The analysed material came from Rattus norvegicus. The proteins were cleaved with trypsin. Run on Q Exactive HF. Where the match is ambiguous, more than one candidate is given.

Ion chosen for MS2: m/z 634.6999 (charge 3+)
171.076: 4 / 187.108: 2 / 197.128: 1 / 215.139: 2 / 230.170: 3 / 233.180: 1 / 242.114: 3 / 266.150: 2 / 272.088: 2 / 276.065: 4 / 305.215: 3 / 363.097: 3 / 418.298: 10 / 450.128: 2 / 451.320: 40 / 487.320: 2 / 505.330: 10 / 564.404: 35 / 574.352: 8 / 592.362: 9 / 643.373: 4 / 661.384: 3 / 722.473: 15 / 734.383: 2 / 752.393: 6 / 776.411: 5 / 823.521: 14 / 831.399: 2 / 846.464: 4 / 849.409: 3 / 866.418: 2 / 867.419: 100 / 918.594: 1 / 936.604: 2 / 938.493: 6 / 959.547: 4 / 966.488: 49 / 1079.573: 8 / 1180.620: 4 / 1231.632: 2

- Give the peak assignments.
  197.128: LT-H2O internal, 215.139: LT internal, 276.065: C(+57.02)D internal, 305.215: intact tag, 363.097: SC(+57.02)D internal, 418.298: b1, 450.128: SSC(+57.02)D internal, 451.320: y1, 487.320: b2-H2O, 505.330: b2, 564.404: y2, 574.352: b3-H2O, 592.362: b3, 722.473: y4, 734.383: b4-H2O, 752.393: b4, 823.521: y5, 849.409: b5-H2O, 867.419: b5, 918.594: y6-H2O, 936.604: y6, 938.493: a6, 966.488: b6, 1079.573: b7, 1180.620: b8

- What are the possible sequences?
  1. (+304.21)-LSSC(+57.02)DVLTSAIK(+304.21) (99%)